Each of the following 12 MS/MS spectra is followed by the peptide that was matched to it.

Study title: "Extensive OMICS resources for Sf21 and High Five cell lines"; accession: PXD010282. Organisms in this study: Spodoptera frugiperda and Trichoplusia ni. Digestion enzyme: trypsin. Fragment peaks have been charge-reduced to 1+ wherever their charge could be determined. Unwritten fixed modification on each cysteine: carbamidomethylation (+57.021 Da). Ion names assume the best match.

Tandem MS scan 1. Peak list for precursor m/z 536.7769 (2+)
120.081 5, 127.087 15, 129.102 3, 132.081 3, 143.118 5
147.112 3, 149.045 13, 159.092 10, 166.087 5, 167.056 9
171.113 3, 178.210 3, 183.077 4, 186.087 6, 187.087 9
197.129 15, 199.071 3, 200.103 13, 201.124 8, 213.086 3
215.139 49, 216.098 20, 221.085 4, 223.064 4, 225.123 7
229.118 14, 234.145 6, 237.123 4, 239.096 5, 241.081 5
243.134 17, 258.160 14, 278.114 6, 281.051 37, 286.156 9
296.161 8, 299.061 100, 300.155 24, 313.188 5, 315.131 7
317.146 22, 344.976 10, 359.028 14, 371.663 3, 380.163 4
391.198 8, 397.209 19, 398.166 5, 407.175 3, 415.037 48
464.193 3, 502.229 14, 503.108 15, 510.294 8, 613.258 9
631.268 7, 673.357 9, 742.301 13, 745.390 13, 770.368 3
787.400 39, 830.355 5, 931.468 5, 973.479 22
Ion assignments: 147.11 y1 +K, 234.15 y2 +S, 397.21 y3 +Y, 510.29 y4 +I, 673.36 y5 +Y, 787.40 y6 +N, 973.48 y7 +W, 286.16 b2 +VW, 129.10 y1-H2O, 770.37 y6-NH3, 258.16 a2, 159.09 Imm-W
Leading candidate: VWNYIYSK
Est. probability: 0.99
Other possibilities: none found
PTMs: none
Cleavages seen: 7 of 7

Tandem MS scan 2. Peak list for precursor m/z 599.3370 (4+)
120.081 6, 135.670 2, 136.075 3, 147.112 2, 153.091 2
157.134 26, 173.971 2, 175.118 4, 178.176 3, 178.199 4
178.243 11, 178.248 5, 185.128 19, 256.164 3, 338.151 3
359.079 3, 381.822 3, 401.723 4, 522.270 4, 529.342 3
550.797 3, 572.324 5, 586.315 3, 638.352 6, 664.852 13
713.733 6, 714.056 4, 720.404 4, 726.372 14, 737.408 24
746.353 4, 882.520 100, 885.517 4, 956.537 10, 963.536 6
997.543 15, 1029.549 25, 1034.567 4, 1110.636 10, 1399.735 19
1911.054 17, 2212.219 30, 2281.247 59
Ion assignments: 175.12 y1 +R, 529.34 y4 +QLL, 882.52 y7 +PQQ, 997.54 y8 +D, 1110.64 y9 +L, 1911.05 y16, 713.73 y18(3+) +LD, 737.41 y19(3+) +A, 2281.25 y20 +A, 185.13 b2 +LA, 256.16 b3 +A, 157.13 a2
Leading candidate: LAALDPLREPAHLDPQQQLLR
Est. probability: 0.90
Other possibilities: none found
PTMs: none
Cleavages seen: 9 of 20
Protein: Protein cereblon (LOC113502945, A0A7E5WIH5)
Position in protein: 187-207

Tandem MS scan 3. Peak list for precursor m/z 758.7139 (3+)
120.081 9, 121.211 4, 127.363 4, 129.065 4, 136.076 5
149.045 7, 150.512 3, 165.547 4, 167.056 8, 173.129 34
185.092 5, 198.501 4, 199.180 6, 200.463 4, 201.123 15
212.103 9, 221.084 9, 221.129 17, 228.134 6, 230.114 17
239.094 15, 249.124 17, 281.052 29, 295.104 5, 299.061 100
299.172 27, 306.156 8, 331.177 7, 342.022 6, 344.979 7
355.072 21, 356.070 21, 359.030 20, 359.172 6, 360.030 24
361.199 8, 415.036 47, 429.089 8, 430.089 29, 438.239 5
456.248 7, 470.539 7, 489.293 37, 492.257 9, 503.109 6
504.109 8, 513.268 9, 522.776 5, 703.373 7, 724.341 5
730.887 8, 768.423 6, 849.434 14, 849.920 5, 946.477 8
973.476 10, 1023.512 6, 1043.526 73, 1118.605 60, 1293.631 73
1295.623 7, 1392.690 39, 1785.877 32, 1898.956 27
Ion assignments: 489.29 y3 +WRK, 946.48 y7, 1043.53 y8 +P, 1293.63 y10 +SY, 1392.69 y11 +V, 849.43 y14(2+) +PAH, 129.07 b2 +GA, 230.11 b3 +T, 1785.88 b17, 513.27 y8-H2O(2+), 212.10 b3-H2O, 359.17 b4-H2O, 306.16 PAH internal, 492.26 PAHVS internal, 120.08 Imm-F, 136.08 Imm-Y
Leading candidate: GATFLSPAHVSYPDQVDWRK
Est. probability: 0.90
Other possibilities: none found
PTMs: none
Cleavages seen: 8 of 19
Protein: Cathepsin L-like (LOC113506377, A0A7E5WWZ6)
Position in protein: 113-132

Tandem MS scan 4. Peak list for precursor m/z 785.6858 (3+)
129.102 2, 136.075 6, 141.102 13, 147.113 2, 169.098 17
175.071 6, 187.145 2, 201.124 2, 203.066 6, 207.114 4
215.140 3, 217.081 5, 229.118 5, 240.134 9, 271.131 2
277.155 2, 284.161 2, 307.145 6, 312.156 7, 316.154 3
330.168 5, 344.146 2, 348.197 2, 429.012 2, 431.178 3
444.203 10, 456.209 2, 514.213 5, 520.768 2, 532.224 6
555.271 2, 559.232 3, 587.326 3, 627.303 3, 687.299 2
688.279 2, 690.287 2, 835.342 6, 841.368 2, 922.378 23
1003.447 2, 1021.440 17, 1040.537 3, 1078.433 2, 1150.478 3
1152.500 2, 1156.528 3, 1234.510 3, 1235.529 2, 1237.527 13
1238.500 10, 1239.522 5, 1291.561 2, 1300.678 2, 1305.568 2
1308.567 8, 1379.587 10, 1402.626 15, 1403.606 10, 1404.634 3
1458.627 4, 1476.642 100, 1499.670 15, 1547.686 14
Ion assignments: 147.11 y1 +K, 307.15 y2 +C, 444.20 y3 +H, 559.23 y4 +D, 688.28 y5 +E, 835.34 y6 +F, 922.38 y7 +S, 1021.44 y8 +V, 1150.48 y9 +E, 1237.53 y10 +S, 1308.57 y11 +A, 1379.59 y12 +A, 690.29 y12(2+), 1476.64 y13 +P, 1547.69 y14 +A, 203.07 b2 +SD, 316.15 b3 +L, 431.18 b4 +D, 532.22 b5 +T, 129.10 y1-H2O, 1003.45 y8-H2O, 1458.63 y13-H2O, 514.21 b5-H2O, 627.30 b6-H2O, 175.07 a2, 141.10 AP-CO internal, 169.10 AP internal, 187.15 TL-CO internal, 201.12 DL-CO internal, 215.14 TL internal, 217.08 DT internal, 229.12 DL internal, 240.13 APA internal, 277.16 LY internal, 312.16 LDT-H2O internal, 330.17 LDT internal, 344.15 DLD internal, 456.21 PAASE internal, 136.08 Imm-Y
Leading candidate: SDLDTLYAPAASEVSFEDHCK
Est. probability: 0.99
Other possibilities: none found
PTMs: only the fixed ones
Cleavages seen: 18 of 20

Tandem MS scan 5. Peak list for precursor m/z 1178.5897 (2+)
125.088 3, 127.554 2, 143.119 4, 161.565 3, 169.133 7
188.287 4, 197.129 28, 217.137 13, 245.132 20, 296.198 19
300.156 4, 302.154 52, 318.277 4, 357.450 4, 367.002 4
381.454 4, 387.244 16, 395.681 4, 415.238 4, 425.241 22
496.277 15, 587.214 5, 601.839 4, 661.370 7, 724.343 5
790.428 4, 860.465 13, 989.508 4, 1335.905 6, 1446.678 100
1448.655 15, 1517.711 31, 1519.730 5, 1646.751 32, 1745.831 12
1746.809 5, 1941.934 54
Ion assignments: 661.37 y6, 860.47 y8 +AQ, 989.51 y9 +E, 1446.68 y13, 1517.71 y14 +A, 1646.75 y15 +E, 1745.83 y16 +V, 1941.93 y18 +PV, 245.13 b2 +LM, 302.15 b3 +G, 415.24 b4 +I, 217.14 a2, 387.24 a4, 169.13 PV-CO internal, 197.13 PV internal, 296.20 PVV internal, 300.16 VEA internal, 425.24 PVVE internal, 496.28 PVVEA internal, 587.21 PCEAE internal
Leading candidate: LMGIPVVEAPCEAEAQCAALVK
Est. probability: 0.90
Other possibilities: none found
PTMs: only the fixed ones
Cleavages seen: 10 of 21
Protein: Flap endonuclease 1 (LOC113494318, A0A7E5VJE0)
Position in protein: 147-168

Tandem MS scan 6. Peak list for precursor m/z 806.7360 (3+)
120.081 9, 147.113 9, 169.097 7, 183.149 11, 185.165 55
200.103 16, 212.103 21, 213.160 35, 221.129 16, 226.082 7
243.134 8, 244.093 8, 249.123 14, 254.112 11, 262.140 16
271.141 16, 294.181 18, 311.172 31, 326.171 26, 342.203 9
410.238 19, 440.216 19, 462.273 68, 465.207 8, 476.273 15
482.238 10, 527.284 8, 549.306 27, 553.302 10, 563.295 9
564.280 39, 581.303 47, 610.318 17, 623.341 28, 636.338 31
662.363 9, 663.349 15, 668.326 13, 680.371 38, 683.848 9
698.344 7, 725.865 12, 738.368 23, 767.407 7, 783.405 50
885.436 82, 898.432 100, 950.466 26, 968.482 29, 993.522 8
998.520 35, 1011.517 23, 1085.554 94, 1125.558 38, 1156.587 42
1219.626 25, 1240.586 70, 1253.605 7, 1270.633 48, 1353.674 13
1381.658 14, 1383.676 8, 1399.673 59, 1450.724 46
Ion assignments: 147.11 y1 +K, 294.18 y2 +F, 462.27 y4 +PA, 549.31 y5 +S, 636.34 y6 +S, 783.41 y7 +F, 898.43 y8 +D, 1011.52 y9 +L, 1125.56 y10 +N, 1240.59 y11 +D, 1353.67 y12 +L, 1450.72 y13 +P, 725.87 y13(2+), 200.10 b2 +QA, 271.14 b3 +A, 482.24 b5 +PN, 581.30 b6 +V, 680.37 b7 +V, 767.41 b8 +S, 968.48 b10 +SN, 254.11 b3-NH3, 465.21 b5-NH3, 563.30 b6-H2O, 564.28 b6-NH3, 662.36 b7-H2O, 663.35 b7-NH3, 950.47 b10-H2O, 169.10 AP internal, 212.10 PN internal, 311.17 PNV internal, 326.17 PLD internal, 410.24 PNVV internal, 440.22 NPLD internal, 553.30 PLDNL internal, 668.33 PLDNLD internal, 120.08 Imm-F
Leading candidate: QAAPNVVSSNPLDNLDFSSPAFK
Est. probability: 0.99
Other possibilities: none found
PTMs: none
Cleavages seen: 18 of 22

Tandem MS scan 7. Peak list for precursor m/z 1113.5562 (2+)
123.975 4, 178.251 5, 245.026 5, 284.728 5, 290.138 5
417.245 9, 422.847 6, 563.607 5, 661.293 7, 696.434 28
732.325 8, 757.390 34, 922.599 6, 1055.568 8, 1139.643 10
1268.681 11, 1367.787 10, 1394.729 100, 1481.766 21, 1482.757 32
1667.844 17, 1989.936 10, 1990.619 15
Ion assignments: 417.25 y3 +LER, 757.39 y6 +PQD, 1055.57 y9 +GQL, 1394.73 y12 +PLE, 1481.77 y13 +S, 1667.84 y14 +W, 1482.76 y13+i
Leading candidate: SLTGEAWSPLEGQLPQDLER
Est. probability: 0.90
Other possibilities: none found
PTMs: none
Cleavages seen: 6 of 19
Protein: Spectrin beta chain, non-erythrocytic 1 isoform X1 (LOC113507246, A0A7E5WZP3)
Position in protein: 388-407

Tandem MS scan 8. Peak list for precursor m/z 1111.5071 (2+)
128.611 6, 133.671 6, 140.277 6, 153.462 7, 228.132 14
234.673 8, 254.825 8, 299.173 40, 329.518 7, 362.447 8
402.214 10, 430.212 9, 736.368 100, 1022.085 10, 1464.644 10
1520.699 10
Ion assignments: 736.37 y6, 1464.64 y12, 228.13 b2 +IN, 299.17 b3 +A, 430.21 b4 +M
Leading candidate: INAMISQSTFDYDPSNYQK
Est. probability: 0.90
Other possibilities: none found
PTMs: none
Cleavages seen: 5 of 18

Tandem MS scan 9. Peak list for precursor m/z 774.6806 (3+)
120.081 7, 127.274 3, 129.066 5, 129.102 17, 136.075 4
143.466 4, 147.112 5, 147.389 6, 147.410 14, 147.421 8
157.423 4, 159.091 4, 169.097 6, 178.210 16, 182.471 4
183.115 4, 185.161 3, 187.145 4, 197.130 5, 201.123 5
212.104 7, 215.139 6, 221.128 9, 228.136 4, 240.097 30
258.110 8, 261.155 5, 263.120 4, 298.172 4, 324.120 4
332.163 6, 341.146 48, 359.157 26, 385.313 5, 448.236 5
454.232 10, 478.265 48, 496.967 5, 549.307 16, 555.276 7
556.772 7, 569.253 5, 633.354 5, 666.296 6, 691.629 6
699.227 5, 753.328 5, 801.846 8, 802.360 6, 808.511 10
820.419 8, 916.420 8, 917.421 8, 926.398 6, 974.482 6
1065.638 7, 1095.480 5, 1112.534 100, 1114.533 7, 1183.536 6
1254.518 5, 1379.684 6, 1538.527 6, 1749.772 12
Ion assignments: 147.11 y1 +K, 261.16 y2 +N, 916.42 y7, 1112.53 y9 +PV, 556.77 y9(2+), 801.85 y14(2+), 1749.77 y15 +F, 258.11 b2 +(+42.01)-SQ, 359.16 b3 +T, 129.10 y1-H2O, 240.10 b2-H2O, 341.15 b3-H2O, 454.23 b4-H2O, 555.28 b5-H2O, 169.10 AP internal, 183.12 VT-H2O internal, 187.15 TL-CO internal, 197.13 PV internal, 201.12 VT internal, 215.14 TL internal, 120.08 Imm-F, 159.09 Imm-W, 917.42 y7+i
Leading candidate: (+42.01)-SQTLTFGDSCAPVTCHAWNK
Est. probability: 0.90
Other possibilities: none found
PTMs: acetylation on the N-terminus
Cleavages seen: 8 of 19

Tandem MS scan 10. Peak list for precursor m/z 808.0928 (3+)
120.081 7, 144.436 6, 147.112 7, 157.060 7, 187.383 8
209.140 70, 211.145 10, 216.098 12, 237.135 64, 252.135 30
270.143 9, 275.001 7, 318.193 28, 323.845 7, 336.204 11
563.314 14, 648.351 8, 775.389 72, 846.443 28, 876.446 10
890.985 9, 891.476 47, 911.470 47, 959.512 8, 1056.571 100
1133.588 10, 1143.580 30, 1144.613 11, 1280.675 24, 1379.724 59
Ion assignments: 563.31 y5, 775.39 y7 +PD, 846.44 y8 +A, 959.51 y9 +L, 1056.57 y10 +P, 1143.58 y11 +S, 911.47 b8, 252.14 PAT-H2O internal, 270.14 PAT internal
Leading candidate: NPPQYTPIPATVSPLAPDTTVSR
Est. probability: 0.90
Other possibilities: none found
PTMs: none
Cleavages seen: 7 of 22
Protein: Transmembrane GTPase Marf (LOC113504448, A0A7E5WP95)
Position in protein: 575-597

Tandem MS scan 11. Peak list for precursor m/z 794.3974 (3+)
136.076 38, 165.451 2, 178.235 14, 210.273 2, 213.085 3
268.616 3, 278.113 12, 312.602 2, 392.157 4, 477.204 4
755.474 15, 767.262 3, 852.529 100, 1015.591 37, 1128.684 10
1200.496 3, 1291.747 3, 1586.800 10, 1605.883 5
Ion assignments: 755.47 y6, 852.53 y7 +P, 1015.59 y8 +Y, 1128.68 y9 +L, 1291.75 y10 +Y, 278.11 b2 +YN, 392.16 b3 +N, 136.08 Imm-Y
Leading candidate: YNNVDGNPSEYLYPPEILKR
Est. probability: 0.90
Other possibilities: none found
PTMs: none
Cleavages seen: 7 of 19
Protein: Glucosamine 6-phosphate N-acetyltransferase (LOC113498931, A0A7E5W302)
Position in protein: 6-25

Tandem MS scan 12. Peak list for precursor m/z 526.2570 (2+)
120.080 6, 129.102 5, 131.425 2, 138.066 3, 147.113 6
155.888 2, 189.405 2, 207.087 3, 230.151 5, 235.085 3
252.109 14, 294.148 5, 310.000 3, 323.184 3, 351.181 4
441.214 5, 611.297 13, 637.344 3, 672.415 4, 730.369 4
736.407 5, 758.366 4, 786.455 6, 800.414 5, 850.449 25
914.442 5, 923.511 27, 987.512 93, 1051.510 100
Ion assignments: 147.11 y1 +K, 294.15 y2 +M(+15.99), 441.21 y3 +F, 800.41 y6 +VM(+15.99)L, 914.44 y7 +N, 252.11 b2 +HN, 351.18 b3 +V, 611.30 b5 +M(+15.99)L, 758.37 b6 +F, 129.10 y1-H2O, 230.15 y2-CH4SO, 736.41 y6-CH4SO, 850.45 y7-CH4SO, 235.09 b2-NH3, 323.18 a3, 730.37 a6, 1051.51 precursor, 120.08 Imm-F
Leading candidate: HNVM(+15.99)LFM(+15.99)K
Est. probability: 0.99
Other possibilities: none found
PTMs: oxidation on M4 and oxidation on M7
Cleavages seen: 6 of 7
Protein: Glutaredoxin-3 (LOC113505840, A0A7E5WW12)
Position in protein: 133-140